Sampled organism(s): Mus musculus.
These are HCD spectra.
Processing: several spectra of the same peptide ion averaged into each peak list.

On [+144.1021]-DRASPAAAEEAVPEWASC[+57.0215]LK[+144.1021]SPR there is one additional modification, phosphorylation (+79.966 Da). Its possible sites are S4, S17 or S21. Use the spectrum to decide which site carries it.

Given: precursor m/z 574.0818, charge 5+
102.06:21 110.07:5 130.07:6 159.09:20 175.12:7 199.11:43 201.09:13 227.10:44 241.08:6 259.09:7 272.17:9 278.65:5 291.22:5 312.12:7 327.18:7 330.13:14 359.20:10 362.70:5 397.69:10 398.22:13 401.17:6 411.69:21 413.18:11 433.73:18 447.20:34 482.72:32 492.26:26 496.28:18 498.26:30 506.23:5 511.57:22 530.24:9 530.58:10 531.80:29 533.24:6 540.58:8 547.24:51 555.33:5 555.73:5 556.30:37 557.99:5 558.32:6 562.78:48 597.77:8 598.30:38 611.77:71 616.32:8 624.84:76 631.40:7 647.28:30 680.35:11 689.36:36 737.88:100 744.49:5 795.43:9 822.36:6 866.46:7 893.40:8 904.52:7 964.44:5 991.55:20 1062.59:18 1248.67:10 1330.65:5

The peptide is [+144.1021]-DRAS[+79.9663]PAAAEEAVPEWASC[+57.0215]LK[+144.1021]SPR, with the modification on S4. b10²⁺ at 611.77, y9²⁺ at 624.84 and y11²⁺ at 737.88 will fit S4 but will not fit S17. b10²⁺ at 611.77, y9²⁺ at 624.84 and y11²⁺ at 737.88: consistent with S4, not with S21.

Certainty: 99%
Peak annotations: 102.06 is immonium E, 159.09 is immonium W, 175.12 is y1, 199.11 is int(PE-CO), 201.09 is int(AE), 227.10 is int(PE), 241.08 is int(EE-H2O), 259.09 is int(EE), 272.17 is y2, 278.65 is b4-H3PO4²⁺, 312.12 is int(AEE-H2O), 327.18 is b5-H3PO4²⁺, 330.13 is int(AEE), 359.20 is y3, 362.70 is b6-H3PO4²⁺, 401.17 is int(AAEE), 411.69 is b6²⁺, 413.18 is int(PEW), 433.73 is b8-H3PO4²⁺, 447.20 is b7²⁺, 482.72 is b8²⁺, 492.26 is y11³⁺, 496.28 is y7²⁺, 498.26 is b9-H3PO4²⁺, 531.80 is y8²⁺, 547.24 is b9²⁺, 556.30 is b4-H3PO4, 562.78 is b10-H3PO4²⁺, 598.30 is b11-H3PO4²⁺, 611.77 is b10²⁺, 616.32 is y9-NH3²⁺, 624.84 is y9²⁺, 631.40 is y4, 647.28 is b11²⁺, 680.35 is y10-H2O²⁺, 689.36 is y10²⁺, 737.88 is y11²⁺, 744.49 is y5, 795.43 is b7-H3PO4, 822.36 is b6, 866.46 is b8-H3PO4, 893.40 is b7, 904.52 is y6, 964.44 is b8, 991.55 is y7, 1062.59 is y8, 1248.67 is y9